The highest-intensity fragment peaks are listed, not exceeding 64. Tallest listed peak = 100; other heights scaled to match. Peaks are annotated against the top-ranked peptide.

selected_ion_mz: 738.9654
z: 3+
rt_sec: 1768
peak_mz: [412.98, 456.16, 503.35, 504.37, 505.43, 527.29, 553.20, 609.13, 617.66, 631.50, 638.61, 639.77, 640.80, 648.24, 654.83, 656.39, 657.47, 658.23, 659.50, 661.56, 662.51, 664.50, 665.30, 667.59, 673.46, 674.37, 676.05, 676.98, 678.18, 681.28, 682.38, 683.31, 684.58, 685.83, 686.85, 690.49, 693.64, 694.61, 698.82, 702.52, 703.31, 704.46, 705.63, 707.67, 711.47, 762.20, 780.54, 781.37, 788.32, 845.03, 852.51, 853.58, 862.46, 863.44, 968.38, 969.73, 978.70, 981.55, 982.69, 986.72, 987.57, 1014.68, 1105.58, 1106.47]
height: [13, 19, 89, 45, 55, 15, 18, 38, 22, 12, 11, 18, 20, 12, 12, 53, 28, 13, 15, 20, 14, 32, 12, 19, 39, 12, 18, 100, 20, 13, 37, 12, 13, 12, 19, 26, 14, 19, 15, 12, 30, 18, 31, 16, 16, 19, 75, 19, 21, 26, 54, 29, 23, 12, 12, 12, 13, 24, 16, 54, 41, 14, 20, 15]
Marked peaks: 504.37 [y4] | 527.29 [b5] | 656.39 [b6] | 657.47 [b6 M+1] | 682.38 [y9 2+] | 780.54 [y11 2+] | 845.03 [y12 2+] | 852.51 [b8] | 853.58 [b8 M+1] | 862.46 [y6] | 863.44 [y6 M+1] | 978.70 [b15 2+] | 981.55 [b9] | 982.69 [b9 M+1] | 986.72 [y15 2+]
Possible identities:
1. DKPSVEPVEEY(+79.97)DY(+79.97)EDLK, probability 99%
PTMs: phosphorylation on Y11 and phosphorylation on Y13
Monoisotopic mass: 2213.8695 Da
Intensity explained: 32%
Cleavages seen: 8 of 16
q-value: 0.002
Protein: HBS1-like protein (HBS1L, Q9Y450)
Species: Homo sapiens

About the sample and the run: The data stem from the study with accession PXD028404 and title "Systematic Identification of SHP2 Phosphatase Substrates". organism=Homo sapiens. The sample: strain: HEK293 SHP2 knockout; material: cells; genotype: SHP2 C459S/D425A substrate-trapping mutant; treatment: EGF; extract: SHP2 substrate-trap immunoprecipitation, PolyMAC phosphopeptide enrichment. Digestion of the proteins employed trypsin. Instrument = LTQ Orbitrap Velos; fragmentation = CID. MS2 resolution: low (0.5 m/z tolerance).